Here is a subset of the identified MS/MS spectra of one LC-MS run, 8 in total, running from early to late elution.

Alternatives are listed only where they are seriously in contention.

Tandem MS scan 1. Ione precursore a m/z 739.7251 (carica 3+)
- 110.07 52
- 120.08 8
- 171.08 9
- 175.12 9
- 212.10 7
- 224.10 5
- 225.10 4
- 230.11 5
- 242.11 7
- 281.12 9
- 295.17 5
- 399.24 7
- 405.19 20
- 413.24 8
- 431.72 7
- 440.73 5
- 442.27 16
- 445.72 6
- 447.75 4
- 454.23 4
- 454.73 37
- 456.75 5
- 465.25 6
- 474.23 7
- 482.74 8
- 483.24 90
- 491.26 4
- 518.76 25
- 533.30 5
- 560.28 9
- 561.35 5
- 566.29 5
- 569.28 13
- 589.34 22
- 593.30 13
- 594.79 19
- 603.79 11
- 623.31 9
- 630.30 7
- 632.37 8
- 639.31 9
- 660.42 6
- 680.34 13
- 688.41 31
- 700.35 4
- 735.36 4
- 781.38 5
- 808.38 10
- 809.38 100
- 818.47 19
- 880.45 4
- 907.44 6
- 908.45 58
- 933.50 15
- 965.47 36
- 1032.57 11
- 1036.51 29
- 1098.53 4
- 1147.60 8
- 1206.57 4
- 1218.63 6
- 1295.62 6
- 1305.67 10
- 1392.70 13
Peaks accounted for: 175.12 y1 +R; 533.30 y5; 632.37 y6 +V; 818.47 y8 +SV; 933.50 y9 +D; 1032.57 y10 +V; 1147.60 y11 +D; 1218.63 y12 +A; 1305.67 y13 +S; 1392.70 y14 +S; 442.27 b1 +(tmtpro)-H; 589.34 b2 +F; 295.17 b2++; 688.41 b3 +V; 413.24 b4++ +H; 456.75 b5++ +S; 593.30 b8++ +SAD; 700.35 b10++ +VD; 447.75 b5-H2O++; 491.26 b6-H2O++; 561.35 a2; 660.42 a3; 110.07 imm H; 120.08 imm F
Candidate: (tmtpro)-HFVHSSADVDSVVSGTLR, 0.99
Modified residues: a TMTpro tag on the N-terminus; Precursor neutral mass: 2216.153 Da

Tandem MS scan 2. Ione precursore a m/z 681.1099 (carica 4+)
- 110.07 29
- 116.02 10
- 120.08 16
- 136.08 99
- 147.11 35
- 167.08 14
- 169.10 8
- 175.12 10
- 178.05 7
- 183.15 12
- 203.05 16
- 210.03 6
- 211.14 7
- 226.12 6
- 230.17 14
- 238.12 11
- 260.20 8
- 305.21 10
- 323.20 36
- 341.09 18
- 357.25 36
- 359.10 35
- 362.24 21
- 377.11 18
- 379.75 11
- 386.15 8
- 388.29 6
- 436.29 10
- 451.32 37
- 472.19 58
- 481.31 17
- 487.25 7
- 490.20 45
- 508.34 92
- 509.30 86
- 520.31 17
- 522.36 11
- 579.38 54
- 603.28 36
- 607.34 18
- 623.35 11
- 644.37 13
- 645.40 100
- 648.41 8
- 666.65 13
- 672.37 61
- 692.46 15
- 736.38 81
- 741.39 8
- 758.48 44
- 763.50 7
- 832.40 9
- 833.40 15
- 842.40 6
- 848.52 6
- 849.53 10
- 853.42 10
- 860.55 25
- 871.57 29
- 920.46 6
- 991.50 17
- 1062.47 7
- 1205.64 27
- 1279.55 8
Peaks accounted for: 451.32 y1 +K(tmtpro); 522.36 y2 +A; 579.38 y3 +G; 692.46 y4 +L; 763.50 y5 +A; 860.55 y6 +P; 623.35 y10++; 607.34 b4; 736.38 b5 +E; 920.46 b7 +PS; 991.50 b8 +A; 305.21 tag ion
Candidate: (tmtpro)-SSGAEPSALGGGGGSPGAC(cam)PALGAK(tmtpro), 0.90
Modified residues: a TMTpro tag on the N-terminus, carbamidomethylation on C19 and a TMTpro tag on K25; Precursor neutral mass: 2720.410 Da

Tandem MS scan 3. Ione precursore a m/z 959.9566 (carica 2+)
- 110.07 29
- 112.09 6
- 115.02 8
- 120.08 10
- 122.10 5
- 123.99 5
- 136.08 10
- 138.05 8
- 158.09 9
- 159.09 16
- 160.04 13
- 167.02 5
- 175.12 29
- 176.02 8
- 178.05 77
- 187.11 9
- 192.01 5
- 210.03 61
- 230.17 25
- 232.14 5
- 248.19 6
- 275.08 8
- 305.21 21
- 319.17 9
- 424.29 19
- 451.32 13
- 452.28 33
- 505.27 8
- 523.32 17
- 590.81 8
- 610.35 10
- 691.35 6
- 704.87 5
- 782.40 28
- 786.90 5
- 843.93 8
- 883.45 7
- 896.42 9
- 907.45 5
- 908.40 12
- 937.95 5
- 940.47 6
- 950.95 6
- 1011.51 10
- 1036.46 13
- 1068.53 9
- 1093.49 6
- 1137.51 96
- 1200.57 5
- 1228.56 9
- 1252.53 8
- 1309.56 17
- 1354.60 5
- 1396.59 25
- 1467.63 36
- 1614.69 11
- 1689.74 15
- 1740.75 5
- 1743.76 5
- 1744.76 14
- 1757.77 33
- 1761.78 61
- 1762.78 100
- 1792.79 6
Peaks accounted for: 175.12 y1 +R; 232.14 y2 +G; 319.17 y3 +S; 505.27 y5 +SV; 691.35 y6 +W; 908.40 y8 +GC(cam); 1036.46 y10 +GA; 1137.51 y11 +T; 1252.53 y12 +D; 1309.56 y13 +G; 1396.59 y14 +S; 1467.63 y15 +A; 452.28 b1 +(tmtpro)-F; 523.32 b2 +A; 610.35 b3 +S; 782.40 b5 +GD; 883.45 b6 +T; 940.47 b7 +G; 1011.51 b8 +A; 1068.53 b9 +G; 1228.56 b10 +C(cam); 158.09 y1-NH3; 424.29 a1; 1200.57 a10; 950.95 p-H2O++; 187.11 int SV; 112.09 imm R-NH3; 120.08 imm F; 159.09 imm W; 305.21 tag ion
Candidate: (tmtpro)-FASGDTGAGC(cam)WSVSGR, 0.99
Modified residues: a TMTpro tag on the N-terminus and carbamidomethylation on C10; Precursor neutral mass: 1917.899 Da

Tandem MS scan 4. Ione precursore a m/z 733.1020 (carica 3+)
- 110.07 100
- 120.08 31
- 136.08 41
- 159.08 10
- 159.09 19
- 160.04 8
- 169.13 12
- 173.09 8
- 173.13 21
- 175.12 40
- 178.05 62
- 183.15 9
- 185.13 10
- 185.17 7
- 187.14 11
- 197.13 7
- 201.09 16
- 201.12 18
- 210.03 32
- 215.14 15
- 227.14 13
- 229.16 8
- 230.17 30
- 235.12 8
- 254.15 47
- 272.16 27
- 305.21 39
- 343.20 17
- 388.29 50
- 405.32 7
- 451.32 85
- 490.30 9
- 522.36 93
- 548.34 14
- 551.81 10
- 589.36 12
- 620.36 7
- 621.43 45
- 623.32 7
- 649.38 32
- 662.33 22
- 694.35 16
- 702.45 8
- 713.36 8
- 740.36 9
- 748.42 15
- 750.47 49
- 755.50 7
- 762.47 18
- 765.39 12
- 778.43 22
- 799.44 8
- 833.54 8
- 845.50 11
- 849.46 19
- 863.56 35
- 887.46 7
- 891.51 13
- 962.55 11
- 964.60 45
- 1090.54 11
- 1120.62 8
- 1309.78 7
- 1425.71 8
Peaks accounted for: 451.32 y1 +K(tmtpro); 522.36 y2 +A; 621.43 y3 +V; 750.47 y4 +E; 863.56 y5 +L; 964.60 y6 +T; 755.50 y8++ +K(tmtpro)I; 159.08 b2 +AS; 272.16 b3 +L; 343.20 b4 +A; 1120.62 b8; 254.15 b3-H2O; 551.81 b8-H2O++; 649.38 int TDK(tmtpro); 762.47 int TDK(tmtpro)I; 778.43 int ETDK(tmtpro); 305.21 tag ion
Candidate: ASLAETDK(tmtpro)ITLEVAK(tmtpro), 0.99
Modified residues: a TMTpro tag on K8 and a TMTpro tag on K15; Precursor neutral mass: 2196.284 Da

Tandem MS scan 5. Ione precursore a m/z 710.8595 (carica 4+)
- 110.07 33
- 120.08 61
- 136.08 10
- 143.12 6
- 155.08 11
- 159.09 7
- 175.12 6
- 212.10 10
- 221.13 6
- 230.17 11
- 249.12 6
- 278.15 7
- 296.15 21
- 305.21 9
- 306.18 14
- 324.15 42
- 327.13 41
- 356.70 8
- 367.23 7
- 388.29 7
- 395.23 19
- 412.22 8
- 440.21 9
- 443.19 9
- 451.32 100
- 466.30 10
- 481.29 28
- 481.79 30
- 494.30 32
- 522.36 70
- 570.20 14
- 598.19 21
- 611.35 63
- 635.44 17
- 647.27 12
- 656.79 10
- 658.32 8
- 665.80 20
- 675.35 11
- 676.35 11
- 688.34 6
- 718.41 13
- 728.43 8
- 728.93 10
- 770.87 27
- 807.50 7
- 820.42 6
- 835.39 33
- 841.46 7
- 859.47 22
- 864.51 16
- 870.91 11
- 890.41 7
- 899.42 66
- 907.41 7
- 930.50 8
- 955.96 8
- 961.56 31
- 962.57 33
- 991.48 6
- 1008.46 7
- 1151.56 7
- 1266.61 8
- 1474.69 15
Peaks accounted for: 451.32 y1 +K(tmtpro); 611.35 y2 +C(cam); 306.18 y2++; 356.70 y3++ +T; 859.47 y4 +F; 930.50 y5 +A; 324.15 b2 +HW; 647.27 b5 +HAD; 665.80 b11++; 770.87 b13++ +PL; 835.39 b14++ +E; 870.91 b15++ +A; 899.42 b16++ +G; 955.96 b17++ +L; 991.48 b18++ +A; 841.46 y4-H2O; 443.19 b3-H2O; 656.79 b11-H2O++; 890.41 b16-H2O++; 296.15 a2; 221.13 int FT-CO; 249.12 int FT; 110.07 imm H; 120.08 imm F; 159.09 imm W; 305.21 tag ion
Candidate: HWHADLRPDDSPLEAGLAFTC(cam)K(tmtpro), 0.99
Modified residues: carbamidomethylation on C21 and a TMTpro tag on K22; Precursor neutral mass: 2839.409 Da

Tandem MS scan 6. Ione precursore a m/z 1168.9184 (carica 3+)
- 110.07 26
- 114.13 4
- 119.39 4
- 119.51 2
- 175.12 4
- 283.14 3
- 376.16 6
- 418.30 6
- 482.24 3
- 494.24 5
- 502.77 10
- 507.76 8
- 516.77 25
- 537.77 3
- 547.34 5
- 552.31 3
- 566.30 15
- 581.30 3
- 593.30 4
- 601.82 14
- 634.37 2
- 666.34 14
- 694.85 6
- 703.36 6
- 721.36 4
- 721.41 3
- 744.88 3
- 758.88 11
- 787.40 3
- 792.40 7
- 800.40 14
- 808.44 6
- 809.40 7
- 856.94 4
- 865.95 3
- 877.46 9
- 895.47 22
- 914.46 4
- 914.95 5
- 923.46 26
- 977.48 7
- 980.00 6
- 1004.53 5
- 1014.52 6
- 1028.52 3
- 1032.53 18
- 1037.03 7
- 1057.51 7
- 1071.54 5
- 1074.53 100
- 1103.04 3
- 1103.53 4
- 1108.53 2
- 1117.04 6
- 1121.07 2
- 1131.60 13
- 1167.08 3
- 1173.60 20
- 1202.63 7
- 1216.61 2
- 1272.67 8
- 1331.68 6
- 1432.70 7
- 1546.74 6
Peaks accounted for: 175.12 y1 +R; 494.24 y3 +TW(diox); 593.30 y4 +V; 721.36 y5 +Q; 792.40 y6 +A; 977.48 y8 +GQ; 1074.53 y9 +P; 537.77 y9++; 1173.60 y10 +V; 1272.67 y11 +V; 1432.70 y12 +C(cam); 1546.74 y13 +N; 418.30 b1 +(tmtpro)-I; 547.34 b2 +E; 634.37 b3 +S; 721.41 b4 +S; 808.44 b5 +S; 895.47 b6 +S; 1032.53 b7 +H; 516.77 b7++; 1131.60 b8 +V; 566.30 b8++; 1202.63 b9 +A; 601.82 b9++; 1331.68 b10 +E; 666.34 b10++; 694.85 b11++ +G; 758.88 b12++ +Q; 809.40 b13++ +T; 865.95 b14++ +L; 923.46 b15++ +D; 980.00 b16++ +L; 1037.03 b17++ +N; 1117.04 b18++ +C(cam); 376.16 y2-NH3; 1057.51 y9-NH3; 877.46 b6-H2O; 1014.52 b7-H2O; 507.76 b7-H2O++; 800.40 b13-H2O++; 856.94 b14-H2O++; 914.46 b15-H2O++; 914.95 b15-NH3++; 1028.52 b17-NH3++; 1108.53 b18-NH3++; 1004.53 a7; 283.14 int PGQ; 482.24 int PGQAQ; 581.30 int PGQAQV; 110.07 imm H
Candidate: (tmtpro)-IESSSSHVAEGQTLDLNC(cam)VVPGQAQVTW(diox)R, 0.90
Modified residues: a TMTpro tag on the N-terminus, carbamidomethylation on C18 and dioxidation on W28; Precursor neutral mass: 3503.733 Da

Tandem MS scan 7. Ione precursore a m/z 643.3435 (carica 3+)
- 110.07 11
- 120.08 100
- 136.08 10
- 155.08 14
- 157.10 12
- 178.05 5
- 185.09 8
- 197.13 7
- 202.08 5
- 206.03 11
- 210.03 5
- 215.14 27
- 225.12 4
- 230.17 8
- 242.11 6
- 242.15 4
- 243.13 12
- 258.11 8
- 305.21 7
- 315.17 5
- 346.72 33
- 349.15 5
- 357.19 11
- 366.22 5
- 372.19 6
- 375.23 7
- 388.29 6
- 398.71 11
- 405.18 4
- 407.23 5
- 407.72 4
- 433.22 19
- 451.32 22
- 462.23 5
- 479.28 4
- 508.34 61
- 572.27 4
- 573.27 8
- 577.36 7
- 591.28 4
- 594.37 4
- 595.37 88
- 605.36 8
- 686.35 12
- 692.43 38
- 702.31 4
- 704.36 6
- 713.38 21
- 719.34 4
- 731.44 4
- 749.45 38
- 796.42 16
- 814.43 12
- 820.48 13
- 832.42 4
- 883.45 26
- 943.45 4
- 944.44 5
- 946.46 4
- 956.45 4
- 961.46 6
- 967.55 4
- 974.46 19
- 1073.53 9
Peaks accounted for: 451.32 y1 +K(tmtpro); 508.34 y2 +G; 595.37 y3 +S; 692.43 y4 +P; 346.72 y4++; 749.45 y5 +G; 375.23 y5++; 820.48 y6 +A; 967.55 y7 +F; 243.13 b2 +EL; 591.28 b5 +FSN; 704.36 b6 +L; 832.42 b7 +Q; 961.46 b8 +E; 577.36 y3-H2O; 731.44 y5-H2O; 366.22 y5-H2O++; 225.12 b2-H2O; 372.19 b3-H2O; 573.27 b5-H2O; 686.35 b6-H2O; 943.45 b8-H2O; 944.44 b8-NH3; 215.14 a2; 155.08 int GP; 157.10 int PS-CO; 185.09 int PS; 202.08 int SN; 242.11 int GPS; 242.15 int LQ; 258.11 int QE; 315.17 int SNL; 349.15 int FSN; 405.18 int QEF; 462.23 int LFSN; 120.08 imm F; 305.21 tag ion
Candidate: ELFSNLQEFAGPSGK(tmtpro), 0.99
Modified residues: a TMTpro tag on K15; Precursor neutral mass: 1927.009 Da

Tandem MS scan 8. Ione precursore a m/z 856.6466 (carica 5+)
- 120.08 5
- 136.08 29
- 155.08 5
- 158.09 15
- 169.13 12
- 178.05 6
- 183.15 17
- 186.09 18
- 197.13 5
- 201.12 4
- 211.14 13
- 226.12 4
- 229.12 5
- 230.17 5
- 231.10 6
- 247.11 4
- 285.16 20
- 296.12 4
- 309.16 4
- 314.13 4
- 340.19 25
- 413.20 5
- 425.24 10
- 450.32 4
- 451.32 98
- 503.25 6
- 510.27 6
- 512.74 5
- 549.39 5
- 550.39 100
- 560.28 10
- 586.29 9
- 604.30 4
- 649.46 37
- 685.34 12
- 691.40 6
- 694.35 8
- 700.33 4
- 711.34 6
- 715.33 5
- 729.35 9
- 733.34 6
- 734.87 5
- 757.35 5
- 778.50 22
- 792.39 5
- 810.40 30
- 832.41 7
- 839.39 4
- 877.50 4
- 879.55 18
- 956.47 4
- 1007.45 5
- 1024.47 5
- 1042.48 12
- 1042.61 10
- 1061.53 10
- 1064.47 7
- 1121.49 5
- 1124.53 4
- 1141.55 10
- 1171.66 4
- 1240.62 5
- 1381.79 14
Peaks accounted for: 451.32 y1 +K(tmtpro); 550.39 y2 +V; 649.46 y3 +V; 778.50 y4 +E; 879.55 y5 +T; 1042.61 y6 +Y; 1171.66 y7 +E; 1381.79 y9 +PL; 691.40 y9++; 186.09 b2 +NA; 285.16 b3 +V; 729.35 b8; 1042.48 b11 +PSE; 1141.55 b12 +V; 1240.62 b13 +V; 510.27 b6-H2O; 711.34 b8-H2O; 1024.47 b11-H2O; 1124.53 b12-NH3; 158.09 a2; 155.08 int GP; 169.13 int PV-CO; 183.15 int PI-CO; 197.13 int PV; 201.12 int EV-CO; 211.14 int PI; 229.12 int EV; 231.10 int TE; 296.12 int PSE-H2O; 314.13 int PSE; 340.19 int PLE; 413.20 int PSEV; 425.24 int PVID; 503.25 int PLEY; 604.30 int PLEYT; 700.33 int PITC(cam)ID; 733.34 int PLEYTE; 136.08 imm Y
Candidate: NAVGSVSNPSEVVGPITC(cam)IDSYGGPVIDLPLEYTEVVK(tmtpro), 0.90
Modified residues: carbamidomethylation on C18 and a TMTpro tag on K38; Precursor neutral mass: 4278.197 Da

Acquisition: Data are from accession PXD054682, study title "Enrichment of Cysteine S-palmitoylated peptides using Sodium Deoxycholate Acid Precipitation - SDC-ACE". The study's record names Acyrthosiphon pisum and Mus musculus. Carbonate membrane enrichment, NEM blocking of free cysteines, Lys-C/trypsin digestion, TMTpro labelling, SDC acid precipitation, DTT de-palmitoylation and iodoacetamide alkylation, high-pH RP fractionation into 20 fractions; nanoLC C18, Orbitrap Exploris 480, HCD. The sample: material: tissue membrane protein fraction (pooled TMT mix of six tissues); tmt channels: kidney, heart, brain, liver, brown adipose tissue, white adipose tissue (2 replicates each), tissue mixture; extract: SDC-ACE enriched de-palmitoylated peptides; method: TMTpro labelling, high pH RP fractionation, Orbitrap Exploris 480, HCD; fraction: high pH fraction 04. The peptides come from proteins digested with trypsin. The technique used to fragment the peptides was HCD.